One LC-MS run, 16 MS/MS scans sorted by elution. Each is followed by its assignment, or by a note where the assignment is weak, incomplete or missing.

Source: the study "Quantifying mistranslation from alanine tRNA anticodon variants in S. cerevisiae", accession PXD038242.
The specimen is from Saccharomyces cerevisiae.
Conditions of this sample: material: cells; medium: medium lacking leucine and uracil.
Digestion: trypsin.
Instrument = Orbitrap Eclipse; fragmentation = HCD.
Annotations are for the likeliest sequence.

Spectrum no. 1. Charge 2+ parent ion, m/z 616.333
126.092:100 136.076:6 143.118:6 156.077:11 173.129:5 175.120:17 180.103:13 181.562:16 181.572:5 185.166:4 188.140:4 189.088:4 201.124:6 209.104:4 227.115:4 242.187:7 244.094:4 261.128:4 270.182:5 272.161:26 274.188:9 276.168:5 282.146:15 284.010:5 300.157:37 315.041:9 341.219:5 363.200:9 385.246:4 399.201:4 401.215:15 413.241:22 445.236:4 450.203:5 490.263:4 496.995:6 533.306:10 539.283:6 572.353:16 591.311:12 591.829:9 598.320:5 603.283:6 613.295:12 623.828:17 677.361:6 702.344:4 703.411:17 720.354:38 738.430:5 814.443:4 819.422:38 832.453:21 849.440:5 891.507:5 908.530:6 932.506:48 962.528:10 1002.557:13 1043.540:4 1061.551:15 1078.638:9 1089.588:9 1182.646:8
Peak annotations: y1+ at 175.120 | y2+ at 274.188 | y4+ at 490.263 | y5+ at 591.311 | y6+ at 720.354 | y7+ at 819.422 | y8+ at 932.506 | y9+ at 1061.551 | b2+ at 300.157 | b3+ at 413.241 | y6-H2O+ at 702.344 | y9-H2O+ at 1043.540 | b2-H2O+ at 282.146 | a1+ at 143.118 | a2+ at 272.161 | a3+ at 385.246 | internal TS at 189.088 | immonium K(ac)-NH3 at 126.092
Best hit: K(+42.01)ELVETSEVR, probability 0.99

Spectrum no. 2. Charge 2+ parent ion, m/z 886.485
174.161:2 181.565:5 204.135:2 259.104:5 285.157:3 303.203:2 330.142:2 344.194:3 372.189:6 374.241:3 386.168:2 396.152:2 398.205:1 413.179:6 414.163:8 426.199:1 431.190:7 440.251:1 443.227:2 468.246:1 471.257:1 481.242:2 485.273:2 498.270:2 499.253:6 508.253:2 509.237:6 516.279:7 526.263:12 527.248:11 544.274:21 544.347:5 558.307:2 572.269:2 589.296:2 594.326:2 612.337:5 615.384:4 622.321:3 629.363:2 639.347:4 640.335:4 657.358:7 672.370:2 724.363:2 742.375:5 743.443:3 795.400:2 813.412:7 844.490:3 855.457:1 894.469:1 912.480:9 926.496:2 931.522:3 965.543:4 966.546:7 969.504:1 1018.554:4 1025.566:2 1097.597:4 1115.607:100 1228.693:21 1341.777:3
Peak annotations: y2+ at 204.135 | y3+ at 303.203 | y4+ at 374.241 | y5+ at 544.347 | y6+ at 615.384 | y8+ at 743.443 | y9+ at 844.490 | y10+ at 931.522 | y11+ at 1018.554 | y12+ at 1115.607 | y12++ at 558.307 | y13+ at 1228.693 | y14+ at 1341.777 | b5+ at 431.190 | b6+ at 544.274 | b7+ at 657.358 | y12-H2O+ at 1097.597 | b5-H2O+ at 413.179 | b5-NH3+ at 414.163 | b6-H2O+ at 526.263 | b6-NH3+ at 527.248 | b7-H2O+ at 639.347 | b7-NH3+ at 640.335 | a6+ at 516.279 | a7+ at 629.363 | internal SGN at 259.104 | internal GNI at 285.157 | internal ASGN at 330.142 | internal SGNI at 372.189
Best hit: TASGNIIPSSTGAAK(+42.01)AVGK, probability 0.99

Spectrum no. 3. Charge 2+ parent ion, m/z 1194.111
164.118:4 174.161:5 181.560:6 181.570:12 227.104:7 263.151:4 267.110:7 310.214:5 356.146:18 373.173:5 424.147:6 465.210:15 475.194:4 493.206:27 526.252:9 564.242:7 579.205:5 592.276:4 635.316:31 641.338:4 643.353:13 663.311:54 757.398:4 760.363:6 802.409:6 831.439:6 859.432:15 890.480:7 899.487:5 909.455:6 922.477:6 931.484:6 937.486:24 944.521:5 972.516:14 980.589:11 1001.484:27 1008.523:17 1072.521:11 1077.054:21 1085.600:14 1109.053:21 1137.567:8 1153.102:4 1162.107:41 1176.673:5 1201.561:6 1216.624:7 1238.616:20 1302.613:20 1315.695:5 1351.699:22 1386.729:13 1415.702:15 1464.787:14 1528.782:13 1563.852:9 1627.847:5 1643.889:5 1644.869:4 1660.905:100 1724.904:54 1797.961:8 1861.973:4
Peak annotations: y5+ at 643.353 | y6+ at 757.398 | y8+ at 1001.484 | y9+ at 1072.521 | y10+ at 1201.561 | y11+ at 1302.613 | y12+ at 1415.702 | y13+ at 1528.782 | y14+ at 1627.847 | y15+ at 1724.904 | y16+ at 1861.973 | y16++ at 931.484 | y19++ at 1109.053 | b5+ at 526.252 | b6+ at 663.311 | b7+ at 760.363 | b8+ at 859.432 | b9+ at 972.516 | b10+ at 1085.600 | b12+ at 1315.695 | b13+ at 1386.729 | y8-CH4SO+ at 937.486 | y9-CH4SO+ at 1008.523 | y10-CH4SO+ at 1137.567 | y10-H2O++ at 592.276 | y11-CH4SO+ at 1238.616 | y12-CH4SO+ at 1351.699 | y13-CH4SO+ at 1464.787 | y14-CH4SO+ at 1563.852 | y15-CH4SO+ at 1660.905 | y16-CH4SO+ at 1797.961 | y16-CH4SO++ at 899.487 | y16-H2O++ at 922.477 | y19-CH4SO++ at 1077.054 | a6+ at 635.316 | a8+ at 831.439 | a9+ at 944.521 | precursor-CH4SO++ at 1162.107 | internal PVL at 310.214 | internal PEE at 356.146 | internal PEEH at 493.206
Best hit: VAPEEHPVLLTEAPM(+15.99)NPK(+42.01)SNR, probability 0.99

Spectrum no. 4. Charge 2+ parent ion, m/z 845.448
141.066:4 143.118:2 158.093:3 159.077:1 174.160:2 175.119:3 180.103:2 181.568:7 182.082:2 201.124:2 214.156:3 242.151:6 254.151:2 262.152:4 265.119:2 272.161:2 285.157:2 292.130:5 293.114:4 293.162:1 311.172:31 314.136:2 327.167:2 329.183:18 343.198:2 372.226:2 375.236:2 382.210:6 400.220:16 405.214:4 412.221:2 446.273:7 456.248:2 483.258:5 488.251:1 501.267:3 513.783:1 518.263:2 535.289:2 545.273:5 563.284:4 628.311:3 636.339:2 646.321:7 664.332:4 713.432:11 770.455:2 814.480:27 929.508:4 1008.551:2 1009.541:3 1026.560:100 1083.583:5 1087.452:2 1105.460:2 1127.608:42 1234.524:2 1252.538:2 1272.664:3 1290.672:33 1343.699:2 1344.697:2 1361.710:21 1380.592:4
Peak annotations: y1+ at 175.119 | y2+ at 262.152 | y3+ at 375.236 | y4+ at 446.273 | y7+ at 713.432 | y8+ at 814.480 | y9+ at 929.508 | y10+ at 1026.560 | y10++ at 513.783 | y11+ at 1127.608 | y12+ at 1290.672 | y13+ at 1361.710 | b2+ at 159.077 | b3+ at 329.183 | b4+ at 400.220 | b5+ at 563.284 | b6+ at 664.332 | y1-NH3+ at 158.093 | y9-H2O++ at 456.248 | y10-H2O+ at 1008.551 | y10-NH3+ at 1009.541 | y12-H2O+ at 1272.664 | y13-H2O+ at 1343.699 | b2-H2O+ at 141.066 | b3-H2O+ at 311.172 | b4-H2O+ at 382.210 | b5-H2O+ at 545.273 | b6-H2O+ at 646.321 | a4+ at 372.226 | a5+ at 535.289 | a6+ at 636.339 | internal IS at 201.124 | internal K(+42.01)A-CO at 214.156 | internal K(+42.01)A at 242.151 | internal TK(+42.01)-H2O at 254.151 | internal YT at 265.119 | internal TK(+42.01) at 272.161 | internal TPD at 314.136 | internal TK(+42.01)A at 343.198 | internal K(+42.01)AY at 405.214 | immonium K(ac) at 143.118 | y13-H2O+ 13C at 1344.697
Best hit: GTK(+42.01)AYTPDTPAVAISR, probability 0.99

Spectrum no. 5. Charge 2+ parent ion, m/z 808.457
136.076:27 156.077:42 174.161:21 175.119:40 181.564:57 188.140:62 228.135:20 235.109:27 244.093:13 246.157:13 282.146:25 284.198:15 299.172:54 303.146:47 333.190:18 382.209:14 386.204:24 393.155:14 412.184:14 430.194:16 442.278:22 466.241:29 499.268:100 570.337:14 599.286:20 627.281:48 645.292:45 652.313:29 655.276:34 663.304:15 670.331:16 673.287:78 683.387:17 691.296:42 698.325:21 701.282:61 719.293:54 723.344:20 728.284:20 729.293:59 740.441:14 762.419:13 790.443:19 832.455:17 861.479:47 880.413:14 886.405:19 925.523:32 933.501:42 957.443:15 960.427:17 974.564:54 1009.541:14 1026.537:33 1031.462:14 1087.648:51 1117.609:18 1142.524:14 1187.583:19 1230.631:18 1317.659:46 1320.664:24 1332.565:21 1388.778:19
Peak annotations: y1+ at 175.119 | y7+ at 790.443 | y8+ at 861.479 | y9+ at 974.564 | y10+ at 1087.648 | y13+ at 1388.778 | b2+ at 228.135 | b4+ at 430.194 | b4-H2O+ at 412.184
Best hit: VQDSVILASSK(+42.01)AVTR, probability 0.90

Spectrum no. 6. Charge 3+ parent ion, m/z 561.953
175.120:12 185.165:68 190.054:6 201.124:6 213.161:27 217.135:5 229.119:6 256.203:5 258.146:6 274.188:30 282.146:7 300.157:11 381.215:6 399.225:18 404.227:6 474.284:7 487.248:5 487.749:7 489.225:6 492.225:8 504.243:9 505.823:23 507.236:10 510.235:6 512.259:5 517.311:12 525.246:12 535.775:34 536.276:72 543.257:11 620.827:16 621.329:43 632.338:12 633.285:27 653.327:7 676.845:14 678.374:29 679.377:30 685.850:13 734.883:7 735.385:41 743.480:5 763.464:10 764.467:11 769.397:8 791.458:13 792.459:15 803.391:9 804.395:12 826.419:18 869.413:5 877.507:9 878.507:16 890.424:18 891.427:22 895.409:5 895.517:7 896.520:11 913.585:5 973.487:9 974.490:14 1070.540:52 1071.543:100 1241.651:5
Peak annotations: y1+ at 175.120 | y4+ at 512.259 | y7+ at 869.413 | b1+ at 190.054
Best hit: (+42.01)-M(+15.99)K(+42.01)ILTQDEIEAHR, probability 0.90

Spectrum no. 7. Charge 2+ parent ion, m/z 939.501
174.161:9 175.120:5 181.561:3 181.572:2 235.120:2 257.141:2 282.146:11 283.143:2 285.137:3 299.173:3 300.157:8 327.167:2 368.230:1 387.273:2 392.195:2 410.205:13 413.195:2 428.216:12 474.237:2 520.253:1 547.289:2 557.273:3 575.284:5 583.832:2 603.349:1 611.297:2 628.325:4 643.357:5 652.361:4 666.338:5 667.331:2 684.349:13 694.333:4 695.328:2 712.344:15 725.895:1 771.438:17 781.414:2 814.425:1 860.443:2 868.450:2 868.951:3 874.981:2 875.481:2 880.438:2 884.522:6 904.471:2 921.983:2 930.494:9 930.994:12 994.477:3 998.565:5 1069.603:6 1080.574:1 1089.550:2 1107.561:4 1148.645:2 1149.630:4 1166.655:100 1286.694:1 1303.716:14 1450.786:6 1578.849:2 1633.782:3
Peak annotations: y1+ at 175.120 | y3+ at 387.273 | y5+ at 603.349 | y7+ at 771.438 | y8+ at 884.522 | y9+ at 998.565 | y10+ at 1069.603 | y11+ at 1166.655 | y11++ at 583.832 | y12+ at 1303.716 | y12++ at 652.361 | y13+ at 1450.786 | y13++ at 725.895 | y14+ at 1578.849 | y15++ at 874.981 | b2+ at 300.157 | b3+ at 428.216 | b4+ at 575.284 | b5+ at 712.344 | b7+ at 880.438 | b8+ at 994.477 | b9+ at 1107.561 | y11-H2O+ at 1148.645 | y11-NH3+ at 1149.630 | y12-NH3+ at 1286.694 | y12-H2O++ at 643.357 | y14-NH3++ at 781.414 | b2-H2O+ at 282.146 | b3-H2O+ at 410.205 | b4-H2O+ at 557.273 | b5-H2O+ at 694.333 | b9-H2O+ at 1089.550 | a4+ at 547.289 | a5+ at 684.349 | precursor-H2O++ at 930.494 | precursor-NH3++ at 930.994 | internal HP at 235.120 | internal FH-CO at 257.141 | internal PAN at 283.143 | internal FH at 285.137 | internal K(+42.01)Q at 299.173 | internal QFH at 413.195 | y15++ 13C at 875.481
Best hit: EK(+42.01)QFHPANLPASEVLR, probability 0.99

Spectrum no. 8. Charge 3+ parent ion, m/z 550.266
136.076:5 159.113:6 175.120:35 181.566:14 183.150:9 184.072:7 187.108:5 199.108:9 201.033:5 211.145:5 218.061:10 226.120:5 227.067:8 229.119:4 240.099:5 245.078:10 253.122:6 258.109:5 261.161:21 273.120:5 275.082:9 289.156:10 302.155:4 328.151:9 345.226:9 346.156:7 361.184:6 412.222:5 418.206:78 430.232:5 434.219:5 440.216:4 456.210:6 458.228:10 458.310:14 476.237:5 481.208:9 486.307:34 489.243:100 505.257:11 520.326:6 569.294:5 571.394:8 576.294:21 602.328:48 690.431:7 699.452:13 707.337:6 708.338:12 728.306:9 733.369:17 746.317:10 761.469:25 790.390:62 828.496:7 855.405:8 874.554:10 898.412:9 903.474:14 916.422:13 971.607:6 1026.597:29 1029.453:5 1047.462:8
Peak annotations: y1+ at 175.120 | y3+ at 361.184 | y4+ at 418.206 | y5+ at 489.243 | y6+ at 602.328 | y7+ at 733.369 | y8+ at 790.390 | y9+ at 903.474 | b2+ at 218.061 | b3+ at 275.082 | b8+ at 746.317 | b10+ at 916.422 | b11+ at 1047.462 | y2-NH3+ at 273.120 | b8-H2O+ at 728.306 | b10-H2O+ at 898.412 | b11-H2O+ at 1029.453 | internal LGM at 302.155
Best hit: GC(+57.02)GVAATELGMLAGADR, probability 0.99

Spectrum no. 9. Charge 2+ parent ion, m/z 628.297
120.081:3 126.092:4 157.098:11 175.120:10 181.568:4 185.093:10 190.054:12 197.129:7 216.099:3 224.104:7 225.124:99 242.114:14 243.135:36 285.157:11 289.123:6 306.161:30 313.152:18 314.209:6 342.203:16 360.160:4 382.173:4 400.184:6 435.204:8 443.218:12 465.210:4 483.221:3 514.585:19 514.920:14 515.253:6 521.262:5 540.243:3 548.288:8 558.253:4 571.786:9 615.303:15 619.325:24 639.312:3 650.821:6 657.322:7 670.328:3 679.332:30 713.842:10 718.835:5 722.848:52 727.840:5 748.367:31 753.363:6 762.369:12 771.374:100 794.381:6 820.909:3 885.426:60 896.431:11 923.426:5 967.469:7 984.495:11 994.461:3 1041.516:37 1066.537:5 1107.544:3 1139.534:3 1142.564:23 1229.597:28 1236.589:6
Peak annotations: y1+ at 175.120 | y2+ at 306.161 | y7+ at 896.431 | y8+ at 967.469 | y9+ at 1066.537 | b1+ at 190.054 | b2+ at 289.123 | b3+ at 360.160 | b2-CH4SO+ at 225.124 | immonium F at 120.081
Best hit: (+42.01)-M(+15.99)VAFTVDQMR, probability 0.90

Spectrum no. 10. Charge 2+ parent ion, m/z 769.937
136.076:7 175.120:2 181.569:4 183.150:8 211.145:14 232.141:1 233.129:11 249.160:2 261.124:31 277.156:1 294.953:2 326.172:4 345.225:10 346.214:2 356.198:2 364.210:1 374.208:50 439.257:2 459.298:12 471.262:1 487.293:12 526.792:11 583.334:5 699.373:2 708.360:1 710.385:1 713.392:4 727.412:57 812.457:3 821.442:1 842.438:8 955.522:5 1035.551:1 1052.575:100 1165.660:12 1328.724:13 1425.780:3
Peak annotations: y1+ at 175.120 | y2+ at 232.141 | y3+ at 345.225 | y6+ at 727.412 | y6++ at 364.210 | y7+ at 842.438 | y8+ at 955.522 | y9+ at 1052.575 | y9++ at 526.792 | y10+ at 1165.660 | y10++ at 583.334 | y11+ at 1328.724 | y12+ at 1425.780 | y12++ at 713.392 | b2+ at 211.145 | b3+ at 374.208 | b4+ at 487.293 | b7+ at 812.457 | y6-NH3+ at 710.385 | y9-NH3+ at 1035.551 | b3-H2O+ at 356.198 | a2+ at 183.150 | a3+ at 346.214 | a4+ at 459.298 | internal PY-CO at 233.129 | internal YL-CO at 249.160 | internal PY at 261.124 | internal YL at 277.156 | internal PLD at 326.172 | internal LPLD at 439.257 | internal PYLP at 471.262 | internal PYLPLD at 699.373 | internal PLDPK(+42.01)D at 708.360 | immonium Y at 136.076
Best hit: IPYLPLDPK(+42.01)DIGR, probability 0.99

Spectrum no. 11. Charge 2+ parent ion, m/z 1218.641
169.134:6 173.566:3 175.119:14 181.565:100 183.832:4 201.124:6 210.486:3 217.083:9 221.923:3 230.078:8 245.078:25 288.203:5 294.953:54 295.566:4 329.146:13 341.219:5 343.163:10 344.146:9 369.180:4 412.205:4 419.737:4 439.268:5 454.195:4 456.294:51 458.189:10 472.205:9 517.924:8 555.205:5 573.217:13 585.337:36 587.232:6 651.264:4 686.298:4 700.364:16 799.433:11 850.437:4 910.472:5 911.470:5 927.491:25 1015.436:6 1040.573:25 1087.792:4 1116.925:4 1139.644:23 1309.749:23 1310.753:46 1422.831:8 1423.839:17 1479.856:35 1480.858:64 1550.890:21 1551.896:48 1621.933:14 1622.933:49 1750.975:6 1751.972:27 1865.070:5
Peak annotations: y1+ at 175.119 | y2+ at 288.203 | y4+ at 456.294 | y5+ at 585.337 | y6+ at 700.364 | y7+ at 799.433 | y8+ at 927.491 | y9+ at 1040.573 | y10+ at 1139.644 | y11+ at 1309.749 | y12+ at 1422.831 | y13+ at 1479.856 | y14+ at 1550.890 | y15+ at 1621.933 | y16+ at 1750.975 | b2+ at 245.078 | b3+ at 344.146 | b4+ at 458.189 | b5+ at 573.217 | b6+ at 686.298 | y4-NH3+ at 439.268 | y8-NH3+ at 910.472 | b5-H2O+ at 555.205 | a2+ at 217.083 | internal ND at 230.078 | internal VND at 329.146 | internal GIK(+42.01) at 341.219 | internal EVN at 343.163 | internal NDLE at 472.205 | y8-NH3+ 13C at 911.470
Best hit: DEVNDLEAAGIK(+42.01)VIQVDEPALR, probability 0.99

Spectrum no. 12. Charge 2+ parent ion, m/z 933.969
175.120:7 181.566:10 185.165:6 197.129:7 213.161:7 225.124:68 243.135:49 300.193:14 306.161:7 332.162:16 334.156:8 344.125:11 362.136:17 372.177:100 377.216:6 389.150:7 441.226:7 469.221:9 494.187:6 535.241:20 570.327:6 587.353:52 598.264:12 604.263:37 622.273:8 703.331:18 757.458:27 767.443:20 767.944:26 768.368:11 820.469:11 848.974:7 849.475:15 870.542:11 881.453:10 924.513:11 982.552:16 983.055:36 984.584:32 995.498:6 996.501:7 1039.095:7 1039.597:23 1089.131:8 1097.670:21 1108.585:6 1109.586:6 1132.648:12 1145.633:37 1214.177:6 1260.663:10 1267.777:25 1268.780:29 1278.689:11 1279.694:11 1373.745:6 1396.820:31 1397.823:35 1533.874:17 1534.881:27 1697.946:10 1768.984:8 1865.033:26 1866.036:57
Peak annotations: y1+ at 175.120 | y7+ at 820.469 | y10+ at 1145.633 | y11+ at 1260.663 | y12+ at 1373.745 | b2+ at 334.156 | b3+ at 494.187 | a2+ at 306.161
Best hit: FWC(+57.02)LDPIDGTK(+42.01)GFLR, probability 0.90

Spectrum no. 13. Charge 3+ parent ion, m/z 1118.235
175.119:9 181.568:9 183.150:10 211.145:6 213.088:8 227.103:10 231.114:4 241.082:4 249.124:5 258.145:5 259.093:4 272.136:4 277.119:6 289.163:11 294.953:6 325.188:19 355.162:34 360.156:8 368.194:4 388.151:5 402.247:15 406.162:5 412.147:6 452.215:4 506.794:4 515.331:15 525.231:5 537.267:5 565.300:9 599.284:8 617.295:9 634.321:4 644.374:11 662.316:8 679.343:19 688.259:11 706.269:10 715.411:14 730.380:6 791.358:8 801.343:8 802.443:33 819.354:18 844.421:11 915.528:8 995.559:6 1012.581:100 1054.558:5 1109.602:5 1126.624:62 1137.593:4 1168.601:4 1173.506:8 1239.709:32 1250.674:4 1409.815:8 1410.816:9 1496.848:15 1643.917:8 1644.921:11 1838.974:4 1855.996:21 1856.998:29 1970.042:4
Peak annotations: y1+ at 175.119 | y2+ at 289.163 | y3+ at 402.247 | y4+ at 515.331 | y5+ at 644.374 | y6+ at 715.411 | y7+ at 802.443 | y8+ at 915.528 | y9+ at 1012.581 | y9++ at 506.794 | y10+ at 1126.624 | y11+ at 1239.709 | y12+ at 1409.815 | y13+ at 1496.848 | y14+ at 1643.917 | y16+ at 1855.996 | y17+ at 1970.042 | b2+ at 277.119 | b3+ at 406.162 | b7+ at 706.269 | b8+ at 819.354 | b11+ at 1173.506 | y2-NH3+ at 272.136 | y9-NH3+ at 995.559 | y10-NH3+ at 1109.602 | y16-NH3+ at 1838.974 | b3-H2O+ at 388.151 | b7-H2O+ at 688.259 | b8-H2O+ at 801.343 | a2+ at 249.124 | a8+ at 791.358 | internal LP-CO at 183.150 | internal LP at 211.145 | internal PD at 213.088 | internal PE at 227.103 | internal EE-H2O at 241.082 | internal SK(+42.01) at 258.145 | internal EE at 259.093 | internal PLN at 325.188 | internal PEQ at 355.162 | internal PDF at 360.156 | internal PEQP at 452.215 | internal PLNPD at 537.267 | internal PEQPL at 565.300 | internal PDFSK(+42.01) at 617.295 | internal PEQPLN at 679.343 | internal PDFSK(+42.01)L at 730.380 | y12+ 13C at 1410.816 | y14+ 13C at 1644.921 | y16+ 13C at 1856.998
Best hit: EFEEGGGLPEQPLNPDFSK(+42.01)LNPLSAEIINR, probability 0.99

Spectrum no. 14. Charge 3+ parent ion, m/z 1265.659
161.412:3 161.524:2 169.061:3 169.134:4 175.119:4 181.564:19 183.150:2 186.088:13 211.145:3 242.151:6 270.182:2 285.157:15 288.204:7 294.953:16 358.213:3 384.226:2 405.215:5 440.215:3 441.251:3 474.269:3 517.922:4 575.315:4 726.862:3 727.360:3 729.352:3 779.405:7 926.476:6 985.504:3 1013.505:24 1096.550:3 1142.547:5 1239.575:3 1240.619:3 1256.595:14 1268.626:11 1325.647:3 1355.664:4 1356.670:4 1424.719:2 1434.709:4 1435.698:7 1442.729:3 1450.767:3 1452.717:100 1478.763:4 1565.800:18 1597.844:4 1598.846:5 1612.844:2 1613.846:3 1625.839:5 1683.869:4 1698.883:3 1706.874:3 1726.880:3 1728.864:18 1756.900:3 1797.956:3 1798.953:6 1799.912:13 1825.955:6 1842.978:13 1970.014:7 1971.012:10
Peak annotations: y1+ at 175.119 | y2+ at 288.204 | y4+ at 474.269 | y5+ at 575.315 | y7+ at 779.405 | y8+ at 926.476 | y10+ at 1142.547 | y11+ at 1256.595 | y12+ at 1355.664 | y13+ at 1452.717 | y13++ at 726.862 | y14+ at 1565.800 | y15+ at 1728.864 | y16+ at 1799.912 | y17+ at 1970.014 | y17++ at 985.504 | b2+ at 186.088 | b3+ at 285.157 | b4+ at 384.226 | b9+ at 1013.505 | b12+ at 1268.626 | b14+ at 1478.763 | b15+ at 1625.839 | b16+ at 1726.880 | b17+ at 1825.955 | y11-NH3+ at 1239.575 | y13-H2O+ at 1434.709 | y13-NH3+ at 1435.698 | b2-NH3+ at 169.061 | a14+ at 1450.767 | a15+ at 1597.844 | a16+ at 1698.883 | a17+ at 1797.956 | internal PL-CO at 183.150 | internal PL at 211.145 | internal K(+42.01)A at 242.151 | internal VK(+42.01) at 270.182 | internal PLF at 358.213 | internal K(+42.01)AY at 405.215 | internal PVNE at 440.215 | y13++ 13C at 727.360 | y12+ 13C at 1356.670 | a15+ 13C at 1598.846 | y17+ 13C at 1971.012
Best hit: GQVVSEEQRPGTPLFTVK(+42.01)AYLPVNESFGFTGELR, probability 0.99

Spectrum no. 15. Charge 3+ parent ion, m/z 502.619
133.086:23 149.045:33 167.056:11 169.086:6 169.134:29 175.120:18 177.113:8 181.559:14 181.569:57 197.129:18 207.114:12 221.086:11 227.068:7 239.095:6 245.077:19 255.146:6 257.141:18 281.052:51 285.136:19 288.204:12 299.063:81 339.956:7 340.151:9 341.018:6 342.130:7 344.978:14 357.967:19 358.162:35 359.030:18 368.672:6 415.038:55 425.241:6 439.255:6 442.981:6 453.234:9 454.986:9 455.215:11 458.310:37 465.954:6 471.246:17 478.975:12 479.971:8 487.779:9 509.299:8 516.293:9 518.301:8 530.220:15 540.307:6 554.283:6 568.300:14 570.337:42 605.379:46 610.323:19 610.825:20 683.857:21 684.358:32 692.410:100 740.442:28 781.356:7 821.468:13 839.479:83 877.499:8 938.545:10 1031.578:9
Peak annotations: y1+ at 175.120 | y2+ at 288.204 | y3+ at 458.310 | y4+ at 605.379 | y5+ at 692.410 | y6+ at 839.479 | y7+ at 938.545 | y8++ at 518.301 | b2+ at 245.077 | b3+ at 358.162 | b4+ at 471.246 | b5+ at 568.300 | y6-H2O+ at 821.468 | y8-H2O++ at 509.299 | b2-H2O+ at 227.068 | b3-H2O+ at 340.151 | b4-H2O+ at 453.234 | a5+ at 540.307 | internal DLLP at 439.255
Best hit: EDLLPVFSFK(+42.01)LR, probability 0.99

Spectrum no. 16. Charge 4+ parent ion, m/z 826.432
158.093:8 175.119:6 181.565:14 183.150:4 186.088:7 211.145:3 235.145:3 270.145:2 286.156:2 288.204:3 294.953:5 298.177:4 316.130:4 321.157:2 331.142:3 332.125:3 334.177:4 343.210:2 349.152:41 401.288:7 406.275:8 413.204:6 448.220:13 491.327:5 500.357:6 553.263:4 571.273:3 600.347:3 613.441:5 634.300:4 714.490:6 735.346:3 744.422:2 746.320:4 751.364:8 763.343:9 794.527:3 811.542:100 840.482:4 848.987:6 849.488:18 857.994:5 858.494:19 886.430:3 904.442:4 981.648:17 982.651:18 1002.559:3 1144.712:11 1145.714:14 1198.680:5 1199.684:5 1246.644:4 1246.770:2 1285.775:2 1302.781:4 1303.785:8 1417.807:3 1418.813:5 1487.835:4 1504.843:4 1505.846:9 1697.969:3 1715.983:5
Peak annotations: y1+ at 175.119 | y7+ at 858.494 | y9+ at 1002.559 | y11+ at 1198.680 | b3+ at 332.125 | y1-NH3+ at 158.093 | y11+ 13C at 1199.684
Best hit: EMAK(+42.01)IVNDTIAQFQSETGVPVGSVQLIETR, probability 0.50; alternatively (+42.01)-EMAKIVNDTIAQFQSETGVPVGSVQLIETR, probability 0.05
The peaks do not settle the modification site.